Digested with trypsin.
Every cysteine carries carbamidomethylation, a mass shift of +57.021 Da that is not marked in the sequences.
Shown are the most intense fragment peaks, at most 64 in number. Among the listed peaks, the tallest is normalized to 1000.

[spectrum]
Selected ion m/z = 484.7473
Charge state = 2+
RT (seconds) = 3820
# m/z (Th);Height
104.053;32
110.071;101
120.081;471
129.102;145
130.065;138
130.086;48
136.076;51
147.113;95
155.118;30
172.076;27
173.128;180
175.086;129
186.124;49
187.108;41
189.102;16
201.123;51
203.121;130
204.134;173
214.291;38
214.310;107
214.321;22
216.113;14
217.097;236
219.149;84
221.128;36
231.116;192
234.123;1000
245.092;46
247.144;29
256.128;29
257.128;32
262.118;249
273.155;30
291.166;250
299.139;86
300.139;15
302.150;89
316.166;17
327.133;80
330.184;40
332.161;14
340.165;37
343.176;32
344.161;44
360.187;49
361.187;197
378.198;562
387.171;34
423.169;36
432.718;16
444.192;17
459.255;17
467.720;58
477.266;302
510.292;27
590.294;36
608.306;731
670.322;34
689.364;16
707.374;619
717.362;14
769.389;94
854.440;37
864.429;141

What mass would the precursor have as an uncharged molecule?
967.480 Da [(m/z − 1.00728) × 2].

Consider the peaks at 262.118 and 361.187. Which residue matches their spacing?
The residue mass of valine (V) is 99.068, which matches the gap of 99.069.

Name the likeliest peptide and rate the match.
NFVMVSSGK [0.99]

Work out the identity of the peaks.
a2 (234.12) | y6 (608.31) | y7 (707.37) | y4 (378.20) | Imm-F (120.08) | y5 (477.27) | y3 (291.17) | b2 (262.12) | b3 (361.19) | internal VM (231.12) | y2 (204.13) | y1-H2O (129.10) | internal VM-CO (203.12) | y1 (147.11) | internal FV-CO (219.15) | y2-H2O (186.12) | y4-H2O (360.19) | y1-NH3 (130.09) | b2-NH3 (245.09) | b3-NH3 (344.16) | y2-NH3 (187.11) | internal VMV (330.18) | y8 (854.44) | y6-H2O (590.29) | Imm-M (104.05) | b3-H2O (343.18) | y3-H2O (273.16) | internal FV (247.14) | y5-H2O (459.26) | y7-H2O (689.36)